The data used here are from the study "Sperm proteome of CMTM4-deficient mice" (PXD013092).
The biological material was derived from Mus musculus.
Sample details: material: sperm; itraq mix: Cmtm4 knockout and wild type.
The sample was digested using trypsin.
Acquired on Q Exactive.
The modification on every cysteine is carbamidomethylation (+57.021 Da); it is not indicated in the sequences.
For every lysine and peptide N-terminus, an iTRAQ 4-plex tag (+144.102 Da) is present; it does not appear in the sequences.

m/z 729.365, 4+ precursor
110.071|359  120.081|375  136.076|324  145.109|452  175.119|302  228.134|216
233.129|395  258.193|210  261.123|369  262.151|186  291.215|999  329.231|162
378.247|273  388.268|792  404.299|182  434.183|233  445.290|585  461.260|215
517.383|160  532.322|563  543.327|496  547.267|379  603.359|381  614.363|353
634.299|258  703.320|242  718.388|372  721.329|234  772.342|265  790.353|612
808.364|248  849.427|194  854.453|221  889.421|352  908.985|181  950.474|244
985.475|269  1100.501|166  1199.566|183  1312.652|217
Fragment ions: y_1 +K at 291.215, y_2 +P at 388.268, y_3 +G at 445.290, y_4 +S at 532.322, y_5 +A at 603.359, y_6 +D at 718.388, y_7 +M at 849.427, y_8 +T at 950.474, b_2 +CE at 434.183, b_3 +L at 547.267, b_4 +S at 634.299, b_5 +S at 721.329, b_6 +S at 808.364, b_5-18 at 703.320, b_6-18 at 790.353, b_7-18 at 889.421, internal VQ at 228.134, internal PY-28 at 233.129, internal PY at 261.123, immonium Y at 136.076, cleaved tag at 145.109
Assignment: CELSSSVQTDINLPYLTMDASGPK
Conf.: secure, 99%
Other contenders: nothing close
Elemental formula: C119[13C]6H204N30[15N]2O43S2; Calculated monoisotopic mass: 2913.4343 Da; Backbone bonds with an ion: 13 of 23; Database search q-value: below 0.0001; Source protein: Stress-70 protein, mitochondrial (Hspa9, P38647); Residues: 317-340; Organism: Mus musculus; Residues the ladder does not order: C1-E2, V7-L16